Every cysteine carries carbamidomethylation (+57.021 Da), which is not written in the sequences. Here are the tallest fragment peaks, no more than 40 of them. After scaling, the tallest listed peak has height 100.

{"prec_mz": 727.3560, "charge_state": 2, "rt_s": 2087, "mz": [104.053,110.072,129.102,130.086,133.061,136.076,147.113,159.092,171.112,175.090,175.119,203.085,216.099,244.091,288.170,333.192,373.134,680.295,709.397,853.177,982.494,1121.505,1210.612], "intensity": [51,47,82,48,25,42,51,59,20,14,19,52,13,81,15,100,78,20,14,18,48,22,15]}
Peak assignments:
- 147.113: y1 +K
- 333.192: y2 +W
- 982.494: y8
- 1210.612: y10 +EV
- 244.091: b2 +DQ
- 373.134: b3 +E
- 680.295: b6 +VHA
- 1121.505: b10
- 129.102: y1-H2O
- 130.086: y1-NH3
- 216.099: a2
- 171.112: internal-AV
- 110.072: Imm-H
- 159.092: Imm-W
Matches:
1. DQEVHAVVQDWK 0.99
Modified residues: none; Formula: C64H96N18O21; Calculated monoisotopic mass: 1452.6997 Da; Share of listed intensity explained: 73%; Bonds covered: 6 of 11; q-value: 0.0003; Order not shown by the fragments: D1-Q2, H5-A6, V7-D10

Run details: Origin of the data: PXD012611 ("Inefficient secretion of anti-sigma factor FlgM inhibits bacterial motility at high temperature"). The sample under study is from Escherichia coli. Sample details: run type: fraction series; material: cells; pool: peptides of all growth temperatures (37°C and 42°C); extract: high pH reversed-phase peptide fraction. Digestion: trypsin. Data acquired on Q Exactive.